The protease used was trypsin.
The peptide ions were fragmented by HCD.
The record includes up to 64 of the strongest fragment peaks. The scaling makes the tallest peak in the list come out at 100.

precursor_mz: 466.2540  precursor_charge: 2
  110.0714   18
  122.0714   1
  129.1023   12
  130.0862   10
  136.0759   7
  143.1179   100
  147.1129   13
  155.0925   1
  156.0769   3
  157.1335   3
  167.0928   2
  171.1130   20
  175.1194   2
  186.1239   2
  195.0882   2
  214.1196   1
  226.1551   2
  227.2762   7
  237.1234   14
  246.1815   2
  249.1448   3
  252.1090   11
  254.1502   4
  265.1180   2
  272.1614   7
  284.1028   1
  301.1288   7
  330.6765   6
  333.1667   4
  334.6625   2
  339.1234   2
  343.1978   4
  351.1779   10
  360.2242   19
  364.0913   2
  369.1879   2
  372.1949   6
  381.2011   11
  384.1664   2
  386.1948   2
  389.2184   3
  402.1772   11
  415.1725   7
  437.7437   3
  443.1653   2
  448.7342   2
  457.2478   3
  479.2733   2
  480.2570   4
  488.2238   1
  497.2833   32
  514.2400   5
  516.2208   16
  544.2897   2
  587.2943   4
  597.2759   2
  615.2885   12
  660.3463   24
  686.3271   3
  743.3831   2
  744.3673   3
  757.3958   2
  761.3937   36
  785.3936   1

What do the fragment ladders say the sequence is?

The neutral mass of the precursor (m/z 466.2540, 2+) is 930.493 Da.

Reading from the C-terminal end, the y series starts at water plus a proton (19.018):
y1 147.1129: +128.0951 = K
y2 246.1815: +99.0686 = V
y3 360.2242: +114.0427 = N
y4 497.2833: +137.0591 = H
y5 660.3463: +163.0630 = Y
y6 761.3937: +101.0474 = T
From the end of the y ladder to the whole peptide (MH+): 170.11 = possibly A + V, or G + L/I

b ions, from the N-terminus, starting at a proton (1.007):
b2 171.1130: +170.1057 = possibly A + V, or G + L/I
b3 272.1614: +101.0484 = T
b ion 686.3271: +414.1657 = an unread stretch
b ion 785.3936: +99.0665 = V
Final b -> MH+ less water: 128.10 = K

From these steps alone: <170.1057>TYHNVK.

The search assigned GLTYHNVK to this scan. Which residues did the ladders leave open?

170.1057: GL, 170.106 by calculation
Its calculated mass is 930.492 Da, and the precursor gives 930.493.

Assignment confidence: 0.99
Fragment annotation: a2 = 143.1179, y6 = 761.3937, y4 = 497.2833, y5 = 660.3463, b2 = 171.1130, y3 = 360.2242, imm. H = 110.0714, internal-TYHN = 516.2208, internal-TY-CO = 237.1234, y1 = 147.1129, y1-H2O = 129.1023, internal-HN = 252.1090, y6^2 = 381.2011, internal-TYH = 402.1772, y1-NH3 = 130.0862, internal-HNV = 351.1779, internal-YH = 301.1288, internal-YHN = 415.1725, imm. Y = 136.0759, b3 = 272.1614, y6-H2O^2 = 372.1949, y5^2 = 330.6765, internal-YHNV = 514.2400, y3-NH3 = 343.1978, y4-NH3 = 480.2570, b3-H2O = 254.1502, b6 = 686.3271, y4^2 = 249.1448, y6-NH3 = 744.3673, precursor-H2O^2 = 457.2478, y7^2 = 437.7437, internal-NV-CO = 186.1239, y2 = 246.1815, y6-H2O = 743.3831, b6-H2O^2 = 334.6625, internal-TY = 265.1180, internal-TYH-H2O = 384.1664, y4-H2O = 479.2733, a7 = 757.3958, b7 = 785.3936, internal-NV = 214.1196